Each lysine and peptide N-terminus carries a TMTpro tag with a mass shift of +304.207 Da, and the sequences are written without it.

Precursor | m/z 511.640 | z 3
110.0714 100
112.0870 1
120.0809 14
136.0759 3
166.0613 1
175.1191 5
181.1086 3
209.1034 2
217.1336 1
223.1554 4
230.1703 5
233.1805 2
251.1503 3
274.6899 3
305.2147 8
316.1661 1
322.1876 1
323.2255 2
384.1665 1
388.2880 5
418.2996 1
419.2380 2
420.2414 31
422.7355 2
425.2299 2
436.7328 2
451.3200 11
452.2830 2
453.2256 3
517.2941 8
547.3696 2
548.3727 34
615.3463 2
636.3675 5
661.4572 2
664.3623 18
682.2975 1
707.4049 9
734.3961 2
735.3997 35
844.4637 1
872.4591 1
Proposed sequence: DPFAHLPK, very strong, 99%
PTMs: only the fixed ones; Formula: C60[13C]14H115N13[15N]4O17; Theoretical neutral mass: 1531.9008 Da; Share of listed intensity explained: 88%; Cleavages seen: 7 of 7; Taxon: Homo sapiens; Order taken from the database: none
Marked peaks:
110.0714  Imm-H
735.3997  b4
548.3727  y2
420.2414  b1
664.3623  b3
120.0809  Imm-F
451.3200  y1
707.4049  a4
517.2941  b2
305.2147  cleaved tag
636.3675  a3
223.1554  int(HL-28)
181.1086  int(AH-28)
251.1503  int(HL)
274.6899  y2^2+
453.2256  int(PFAH)
209.1034  int(AH)
661.4572  y3
419.2380  int(AHLP)
436.7328  b5^2+
316.1661  int(PFA)
872.4591  b5
844.4637  a5
322.1876  int(AHL)

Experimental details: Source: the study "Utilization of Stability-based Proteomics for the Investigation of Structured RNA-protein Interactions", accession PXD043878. The sample was obtained from Homo sapiens. Recorded for this sample: strain: LNCaP; material: nuclear lysate. Cleavage enzyme: trypsin. Setup: Orbitrap Exploris 480, HCD.